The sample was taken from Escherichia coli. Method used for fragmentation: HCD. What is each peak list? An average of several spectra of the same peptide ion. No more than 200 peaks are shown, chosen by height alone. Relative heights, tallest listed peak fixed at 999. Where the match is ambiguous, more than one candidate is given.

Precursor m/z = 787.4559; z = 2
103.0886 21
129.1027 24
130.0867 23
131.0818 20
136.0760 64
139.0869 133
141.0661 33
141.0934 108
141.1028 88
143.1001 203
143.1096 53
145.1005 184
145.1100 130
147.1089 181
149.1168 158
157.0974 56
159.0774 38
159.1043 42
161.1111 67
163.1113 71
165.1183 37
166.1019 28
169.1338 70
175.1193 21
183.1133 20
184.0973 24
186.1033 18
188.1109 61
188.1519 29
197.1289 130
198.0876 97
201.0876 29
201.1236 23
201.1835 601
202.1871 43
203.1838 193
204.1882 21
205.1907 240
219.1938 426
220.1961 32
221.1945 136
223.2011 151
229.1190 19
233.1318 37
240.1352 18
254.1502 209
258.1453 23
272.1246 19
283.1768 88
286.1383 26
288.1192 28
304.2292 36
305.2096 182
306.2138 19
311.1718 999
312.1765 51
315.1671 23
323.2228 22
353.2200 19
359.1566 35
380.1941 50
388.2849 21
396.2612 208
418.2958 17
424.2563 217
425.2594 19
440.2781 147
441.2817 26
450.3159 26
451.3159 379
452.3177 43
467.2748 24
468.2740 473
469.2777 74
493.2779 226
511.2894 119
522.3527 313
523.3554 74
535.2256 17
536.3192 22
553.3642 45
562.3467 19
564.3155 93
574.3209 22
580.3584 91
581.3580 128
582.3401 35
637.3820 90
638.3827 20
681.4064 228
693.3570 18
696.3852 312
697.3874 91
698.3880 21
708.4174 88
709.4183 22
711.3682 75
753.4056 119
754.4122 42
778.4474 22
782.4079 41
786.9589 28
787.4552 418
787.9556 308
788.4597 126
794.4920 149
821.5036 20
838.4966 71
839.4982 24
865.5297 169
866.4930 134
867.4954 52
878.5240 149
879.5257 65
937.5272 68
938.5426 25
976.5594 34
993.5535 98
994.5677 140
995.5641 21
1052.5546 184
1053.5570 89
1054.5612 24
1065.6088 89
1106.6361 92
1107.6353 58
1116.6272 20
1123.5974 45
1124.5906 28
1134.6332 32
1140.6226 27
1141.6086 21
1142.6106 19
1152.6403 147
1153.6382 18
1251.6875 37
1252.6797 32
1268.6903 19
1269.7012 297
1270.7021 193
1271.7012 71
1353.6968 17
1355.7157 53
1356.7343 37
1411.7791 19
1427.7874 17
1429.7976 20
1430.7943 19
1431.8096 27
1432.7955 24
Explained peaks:
136.0760  imm. Y
286.1383  int. LDG
305.2096  tag ion
306.2138  tag ion M+1
440.2781  a1
441.2817  a1 M+1
451.3159  y1
452.3177  y1 M+1
468.2740  b1
469.2777  b1 M+1
522.3527  y2
523.3554  y2 M+1
553.3642  a2
581.3580  b2
637.3820  y3
638.3827  y3 M+1
696.3852  b3
697.3874  b3 M+1
698.3880  b3 M+2
708.4174  y4
709.4183  y4 M+1
753.4056  b4
754.4122  b4 M+1
778.4474  precursor-H2O++
787.4552  precursor++
787.9556  precursor++ M+1
788.4597  precursor++ M+2
821.5036  y5
838.4966  a5
839.4982  a5 M+1
866.4930  b5
867.4954  b5 M+1
878.5240  y6
879.5257  y6 M+1
937.5272  b6
938.5426  b6 M+1
993.5535  y7
1052.5546  b7
1053.5570  b7 M+1
1054.5612  b7 M+2
1106.6361  y8
1107.6353  y8 M+1
1123.5974  b8
1124.5906  b8 M+1
Potential peptides:
  (itraq8)-YLDGLADAK(itraq8) (99%)
PTMs: an iTRAQ 8-plex tag on the N-terminus and an iTRAQ 8-plex tag on K9; Matched intensity: 35%; Protein: Thioredoxin reductase (trxB, P0A9P4); Location: 313-321; Taxon: Escherichia coli; Residues the ladder does not order: none